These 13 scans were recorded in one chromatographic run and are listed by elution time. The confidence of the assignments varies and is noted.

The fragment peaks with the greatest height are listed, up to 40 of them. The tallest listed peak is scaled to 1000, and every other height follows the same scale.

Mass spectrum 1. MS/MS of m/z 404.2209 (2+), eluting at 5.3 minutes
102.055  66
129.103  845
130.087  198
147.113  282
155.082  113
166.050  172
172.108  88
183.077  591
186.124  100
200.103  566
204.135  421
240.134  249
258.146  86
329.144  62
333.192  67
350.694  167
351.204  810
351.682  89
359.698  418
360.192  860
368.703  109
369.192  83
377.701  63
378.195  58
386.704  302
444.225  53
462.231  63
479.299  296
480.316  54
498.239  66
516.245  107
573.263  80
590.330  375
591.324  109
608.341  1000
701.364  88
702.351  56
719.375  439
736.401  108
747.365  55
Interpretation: AQEKFGK (secure)
PTMs: none
Ions assigned: 147.113: y1 | 204.135: y2 | 351.204: y3 | 479.299: y4 | 608.341: y5 | 736.401: y6 | 368.703: y6^2 | 200.103: b2 | 329.144: b3 | 129.103: y1-H2O | 130.087: y1-NH3 | 186.124: y2-H2O | 333.192: y3-H2O | 590.330: y5-H2O | 719.375: y6-NH3 | 359.698: y6-H2O^2 | 360.192: y6-NH3^2 | 183.077: b2-NH3 | 172.108: a2 | 240.134: int EK-H2O | 258.146: int EK | 102.055: E immonium

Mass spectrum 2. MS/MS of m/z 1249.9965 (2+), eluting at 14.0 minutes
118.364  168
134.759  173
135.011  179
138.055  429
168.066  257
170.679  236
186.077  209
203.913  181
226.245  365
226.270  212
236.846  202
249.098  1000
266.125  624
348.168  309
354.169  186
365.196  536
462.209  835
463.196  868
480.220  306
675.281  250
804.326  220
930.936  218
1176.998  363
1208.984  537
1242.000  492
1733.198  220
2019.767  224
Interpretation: QHVDPDETGGNDSYC[Carbamidomethyl]NLM[Oxidation]M[Oxidation]QR (uncertain)
Ions assigned: 675.281: y10^2 | 2019.767: y17 | 266.125: b2 | 365.196: b3 | 480.220: b4 | 249.098: b2-NH3 | 348.168: b3-NH3 | 462.209: b4-H2O | 463.196: b4-NH3 | 804.326: b7-NH3

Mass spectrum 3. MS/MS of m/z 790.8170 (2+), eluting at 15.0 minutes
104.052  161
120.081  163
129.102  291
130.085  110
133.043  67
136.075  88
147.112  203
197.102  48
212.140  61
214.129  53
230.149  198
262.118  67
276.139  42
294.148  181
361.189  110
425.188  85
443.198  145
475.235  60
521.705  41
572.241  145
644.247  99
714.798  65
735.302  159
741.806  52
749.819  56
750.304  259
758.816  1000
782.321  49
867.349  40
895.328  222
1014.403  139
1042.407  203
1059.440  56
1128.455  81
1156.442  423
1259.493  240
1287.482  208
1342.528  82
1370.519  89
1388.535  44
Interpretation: GRNDEYC[Carbamidomethyl]FNMM[Oxidation]K (secure)
PTMs: carbamidomethylation on C7 and oxidation on M11
Ions assigned: 147.112: y1 | 294.148: y2 | 425.188: y3 | 214.129: b2 | 443.198: b4 | 572.241: b5 | 735.302: b6 | 895.328: b7 | 1042.407: b8 | 521.705: b8^2 | 1156.442: b9 | 1287.482: b10 | 644.247: b10^2 | 129.102: y1-H2O | 130.085: y1-NH3 | 230.149: y2-CH4SO | 276.139: y2-H2O | 361.189: y3-CH4SO | 475.235: y4-CH4SO | 197.102: b2-NH3 | 1370.519: b11-CH4SO | 1014.403: a8 | 1128.455: a9 | 1259.493: a10 | 758.816: precursor-CH4SO^2 | 262.118: int FN | 104.052: M immonium | 120.081: F immonium | 133.043: C(cam) immonium | 136.075: Y immonium

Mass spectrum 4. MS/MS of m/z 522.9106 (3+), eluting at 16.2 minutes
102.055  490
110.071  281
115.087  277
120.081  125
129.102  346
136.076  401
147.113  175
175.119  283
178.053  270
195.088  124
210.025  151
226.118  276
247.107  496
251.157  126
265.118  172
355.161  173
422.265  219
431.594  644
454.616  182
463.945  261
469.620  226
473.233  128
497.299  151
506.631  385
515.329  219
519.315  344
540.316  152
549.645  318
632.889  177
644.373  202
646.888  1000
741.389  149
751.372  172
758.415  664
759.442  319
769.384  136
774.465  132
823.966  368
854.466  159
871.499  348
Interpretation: EYDTLGHNAFTNGK (uncertain)
Ions assigned: 147.113: y1 | 751.372: y7 | 473.233: y9^2 | 129.102: y1-H2O | 102.055: a1 | 265.118: a2 | 110.071: H immonium | 120.081: F immonium | 136.076: Y immonium

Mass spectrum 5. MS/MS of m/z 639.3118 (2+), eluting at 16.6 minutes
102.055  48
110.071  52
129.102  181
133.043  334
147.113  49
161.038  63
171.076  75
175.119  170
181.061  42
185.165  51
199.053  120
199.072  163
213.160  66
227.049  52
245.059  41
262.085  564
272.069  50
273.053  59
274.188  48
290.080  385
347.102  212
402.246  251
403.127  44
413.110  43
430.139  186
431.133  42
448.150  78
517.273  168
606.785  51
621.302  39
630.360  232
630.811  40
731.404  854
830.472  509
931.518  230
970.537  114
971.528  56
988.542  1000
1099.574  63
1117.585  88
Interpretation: C[Carbamidomethyl]EGTVTLDQVR (secure)
PTMs: carbamidomethylation on C1
Ions assigned: 175.119: y1 | 274.188: y2 | 402.246: y3 | 517.273: y4 | 630.360: y5 | 731.404: y6 | 830.472: y7 | 931.518: y8 | 988.542: y9 | 1117.585: y10 | 290.080: b2 | 347.102: b3 | 448.150: b4 | 970.537: y9-H2O | 1099.574: y10-H2O | 272.069: b2-H2O | 430.139: b4-H2O | 133.043: a1 | 262.085: a2 | 102.055: E immonium

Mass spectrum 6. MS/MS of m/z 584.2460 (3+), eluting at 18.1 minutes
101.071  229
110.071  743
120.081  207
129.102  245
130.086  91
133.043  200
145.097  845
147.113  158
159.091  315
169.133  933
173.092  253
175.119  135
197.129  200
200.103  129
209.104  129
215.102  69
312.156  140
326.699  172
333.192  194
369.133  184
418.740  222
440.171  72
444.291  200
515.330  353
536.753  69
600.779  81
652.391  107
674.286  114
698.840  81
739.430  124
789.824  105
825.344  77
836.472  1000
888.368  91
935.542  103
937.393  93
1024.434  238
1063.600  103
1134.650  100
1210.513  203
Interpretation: TAC[Carbamidomethyl]AHWSGNC[Carbamidomethyl]C[Carbamidomethyl]LWK (secure)
PTMs: carbamidomethylation on C3, carbamidomethylation on C10 and carbamidomethylation on C11
Ions assigned: 147.113: y1 | 333.192: y2 | 937.393: y7 | 1024.434: y8 | 1210.513: y9 | 674.286: y10^2 | 789.824: y12^2 | 825.344: y13^2 | 173.092: b2 | 129.102: y1-H2O | 130.086: y1-NH3 | 145.097: a2 | 369.133: int C[Carbamidomethyl]AH | 440.171: int AC[Carbamidomethyl]AH | 110.071: H immonium | 133.043: C(cam) immonium | 159.091: W immonium

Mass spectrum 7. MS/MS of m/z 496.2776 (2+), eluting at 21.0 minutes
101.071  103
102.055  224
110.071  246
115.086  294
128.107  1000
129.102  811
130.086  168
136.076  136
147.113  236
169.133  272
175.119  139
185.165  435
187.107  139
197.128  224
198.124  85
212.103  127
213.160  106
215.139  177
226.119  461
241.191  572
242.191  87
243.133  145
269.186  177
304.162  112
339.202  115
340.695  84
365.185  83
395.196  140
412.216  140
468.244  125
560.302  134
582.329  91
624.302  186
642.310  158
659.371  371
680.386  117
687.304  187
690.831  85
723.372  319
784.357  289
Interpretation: [Acetyl]-LIVTQTM[Oxidation]K (secure)
PTMs: acetylation on the N-terminus and oxidation on M7
Ions assigned: 147.113: y1 | 395.196: y3 | 624.302: y5 | 723.372: y6 | 269.186: b2 | 129.102: y1-H2O | 130.086: y1-NH3 | 560.302: y5-CH4SO | 659.371: y6-CH4SO | 128.107: a1 | 241.191: a2 | 101.071: Q immonium

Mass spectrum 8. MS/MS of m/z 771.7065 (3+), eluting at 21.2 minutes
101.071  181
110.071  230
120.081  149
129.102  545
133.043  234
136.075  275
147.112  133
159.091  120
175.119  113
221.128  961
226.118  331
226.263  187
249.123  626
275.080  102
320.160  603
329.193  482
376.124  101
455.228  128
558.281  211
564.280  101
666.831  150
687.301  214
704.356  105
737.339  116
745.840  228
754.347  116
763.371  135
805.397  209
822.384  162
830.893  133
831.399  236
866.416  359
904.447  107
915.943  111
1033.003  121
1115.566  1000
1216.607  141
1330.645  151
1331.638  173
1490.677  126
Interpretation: TFAYVAGIC[Carbamidomethyl]NTPNVTC[Carbamidomethyl]SKPGR (secure)
PTMs: carbamidomethylation on C9 and carbamidomethylation on C16
Ions assigned: 175.119: y1 | 329.193: y3 | 704.356: y6 | 805.397: y7 | 1115.566: y10 | 558.281: y10^2 | 1216.607: y11 | 1330.645: y12 | 1490.677: y13 | 745.840: y13^2 | 830.893: y15^2 | 866.416: y16^2 | 915.943: y17^2 | 1033.003: y19^2 | 249.123: b2 | 320.160: b3 | 737.339: y13-NH3^2 | 822.384: y15-NH3^2 | 564.280: b5-H2O | 221.128: a2 | 275.080: int C[Carbamidomethyl]N | 120.081: F immonium | 133.043: C(cam) immonium | 136.075: Y immonium | 831.399: y15^2 iso1 | 1331.638: y12 iso1

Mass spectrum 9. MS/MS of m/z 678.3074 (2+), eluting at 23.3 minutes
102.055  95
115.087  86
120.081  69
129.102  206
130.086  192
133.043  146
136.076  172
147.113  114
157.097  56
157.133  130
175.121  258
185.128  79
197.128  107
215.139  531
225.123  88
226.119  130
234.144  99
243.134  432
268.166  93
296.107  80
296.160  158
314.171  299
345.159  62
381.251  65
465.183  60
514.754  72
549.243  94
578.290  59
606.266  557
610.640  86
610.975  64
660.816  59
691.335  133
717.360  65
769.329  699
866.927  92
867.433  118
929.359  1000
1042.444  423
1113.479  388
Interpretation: ELALC[Carbamidomethyl]YGGMADR (secure)
PTMs: carbamidomethylation on C5
Ions assigned: 175.121: y1 | 549.243: y5 | 606.266: y6 | 769.329: y7 | 929.359: y8 | 465.183: y8^2 | 1042.444: y9 | 1113.479: y10 | 243.134: b2 | 314.171: b3 | 225.123: b2-H2O | 296.160: b3-H2O | 102.055: a1 | 215.139: a2 | 157.133: int LA-CO | 185.128: int LA | 345.159: int ALC[Carbamidomethyl] | 133.043: C(cam) immonium | 136.076: Y immonium

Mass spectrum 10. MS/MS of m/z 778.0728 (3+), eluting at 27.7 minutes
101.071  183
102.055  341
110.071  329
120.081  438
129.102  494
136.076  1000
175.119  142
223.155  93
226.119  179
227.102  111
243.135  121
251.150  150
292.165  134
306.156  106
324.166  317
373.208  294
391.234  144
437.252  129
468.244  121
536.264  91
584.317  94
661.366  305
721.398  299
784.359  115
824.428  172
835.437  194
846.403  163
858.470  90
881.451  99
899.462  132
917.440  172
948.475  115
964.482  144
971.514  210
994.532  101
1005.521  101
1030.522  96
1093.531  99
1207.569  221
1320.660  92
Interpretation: SVHLFIDSLLNEENPSKAYR (secure)
PTMs: none
Ions assigned: 175.119: y1 | 721.398: y6 | 835.437: y7 | 964.482: y8 | 1093.531: y9 | 1207.569: y10 | 1320.660: y11 | 948.475: y16^2 | 324.166: b3 | 437.252: b4 | 584.317: b5 | 899.462: b8 | 306.156: b3-H2O | 881.451: b8-H2O | 994.532: b9-H2O | 223.155: int HL-CO | 251.150: int HL | 102.055: E immonium | 110.071: H immonium | 120.081: F immonium | 136.076: Y immonium

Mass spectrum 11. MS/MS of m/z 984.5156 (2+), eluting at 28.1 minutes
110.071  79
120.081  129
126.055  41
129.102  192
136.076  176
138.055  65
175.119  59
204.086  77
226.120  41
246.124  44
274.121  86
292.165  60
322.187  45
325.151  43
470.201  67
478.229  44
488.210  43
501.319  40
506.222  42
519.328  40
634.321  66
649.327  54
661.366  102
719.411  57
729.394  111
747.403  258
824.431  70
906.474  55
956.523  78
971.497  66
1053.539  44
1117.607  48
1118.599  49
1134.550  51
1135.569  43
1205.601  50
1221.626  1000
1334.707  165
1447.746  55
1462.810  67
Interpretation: GPSTYKIPAFGSIPTEFR (probable)
PTMs: none
Ions assigned: 175.119: y1 | 322.187: y2 | 649.327: y5 | 906.474: y8 | 1053.539: y9 | 1221.626: y11 | 1334.707: y12 | 1462.810: y13 | 506.222: b5 | 634.321: b6 | 747.403: b7 | 325.151: b4-H2O | 488.210: b5-H2O | 729.394: b7-H2O | 478.229: a5 | 719.411: a7 | 292.165: int YK | 120.081: F immonium | 136.076: Y immonium

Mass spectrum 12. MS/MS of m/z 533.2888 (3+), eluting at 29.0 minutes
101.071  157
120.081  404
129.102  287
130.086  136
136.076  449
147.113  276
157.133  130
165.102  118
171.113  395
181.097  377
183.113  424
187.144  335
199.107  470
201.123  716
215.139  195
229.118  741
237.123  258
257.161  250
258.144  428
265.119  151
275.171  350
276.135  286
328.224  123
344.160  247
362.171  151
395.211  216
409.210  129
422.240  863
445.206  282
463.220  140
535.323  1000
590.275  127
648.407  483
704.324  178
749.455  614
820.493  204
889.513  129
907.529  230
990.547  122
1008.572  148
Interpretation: LDPTYTSATLLFQK (secure)
PTMs: none
Ions assigned: 147.113: y1 | 275.171: y2 | 422.240: y3 | 535.323: y4 | 648.407: y5 | 749.455: y6 | 820.493: y7 | 907.529: y8 | 1008.572: y9 | 229.118: b2 | 129.102: y1-H2O | 130.086: y1-NH3 | 257.161: y2-H2O | 258.144: y2-NH3 | 889.513: y8-H2O | 409.210: b4-H2O | 201.123: a2 | 171.113: int PT-CO | 181.097: int PT-H2O | 187.144: int TL-CO | 199.107: int PT | 215.139: int TL | 237.123: int TY-CO | 265.119: int TY | 276.135: int FQ | 328.224: int TLL | 344.160: int PTY-H2O | 362.171: int PTY | 463.220: int PTYT | 101.071: Q immonium | 120.081: F immonium | 136.076: Y immonium

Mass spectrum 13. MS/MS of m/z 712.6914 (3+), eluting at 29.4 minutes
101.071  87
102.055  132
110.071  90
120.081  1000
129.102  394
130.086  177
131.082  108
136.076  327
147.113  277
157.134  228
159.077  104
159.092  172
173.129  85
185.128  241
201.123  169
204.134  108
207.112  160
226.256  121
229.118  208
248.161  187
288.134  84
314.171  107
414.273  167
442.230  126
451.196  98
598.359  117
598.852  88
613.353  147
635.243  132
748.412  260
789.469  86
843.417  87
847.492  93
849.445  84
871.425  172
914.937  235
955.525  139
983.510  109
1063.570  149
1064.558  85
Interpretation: ALEWLGSIDTGGSTGYNPGLK (probable)
PTMs: none
Ions assigned: 147.113: y1 | 414.273: y4 | 849.445: y8 | 185.128: b2 | 314.171: b3 | 129.102: y1-H2O | 130.086: y1-NH3 | 157.134: a2 | 102.055: E immonium | 136.076: Y immonium | 159.092: W immonium

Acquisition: Proteins were proteolysed with trypsin. These spectra were measured on Orbitrap Exploris 480.